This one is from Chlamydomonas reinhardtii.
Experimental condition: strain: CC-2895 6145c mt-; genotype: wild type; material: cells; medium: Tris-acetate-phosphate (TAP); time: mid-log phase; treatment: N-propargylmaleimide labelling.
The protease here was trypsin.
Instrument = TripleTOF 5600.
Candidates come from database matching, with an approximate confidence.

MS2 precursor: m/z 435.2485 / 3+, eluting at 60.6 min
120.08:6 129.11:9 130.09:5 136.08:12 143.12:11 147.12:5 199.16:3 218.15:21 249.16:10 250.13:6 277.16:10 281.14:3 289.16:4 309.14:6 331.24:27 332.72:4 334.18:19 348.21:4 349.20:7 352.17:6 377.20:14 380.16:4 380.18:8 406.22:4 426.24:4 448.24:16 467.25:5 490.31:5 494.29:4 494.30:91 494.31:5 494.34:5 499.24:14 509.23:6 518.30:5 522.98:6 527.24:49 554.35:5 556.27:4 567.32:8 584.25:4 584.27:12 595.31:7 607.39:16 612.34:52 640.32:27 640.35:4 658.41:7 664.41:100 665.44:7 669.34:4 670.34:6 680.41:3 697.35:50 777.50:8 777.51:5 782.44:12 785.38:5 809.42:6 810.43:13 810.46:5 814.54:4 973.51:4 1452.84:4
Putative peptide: GGGHAFIGLYLAK (0.99)
Calculated mass: 1302.7085 Da
Bond coverage: 9 of 12
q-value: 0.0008
Precursor neutral mass: 1302.724 Da
Stretches of unproven order: G1-H4
Annotation: y1 at 147.12, y2 at 218.15, y3 at 331.24, y4 at 494.30, y5 at 607.39, y6 at 664.41, y7 at 777.50, b4 at 309.14, b5 at 380.16, b6 at 527.24, b7 at 640.32, b8 at 697.35, b9 at 810.43, b10 at 973.51, y1-NH3 at 130.09, b6-H2O at 509.23, a4 at 281.14, a5 at 352.17, a6 at 499.24, a9 at 782.44, internal-GLY at 334.18, imm F at 120.08, imm Y at 136.08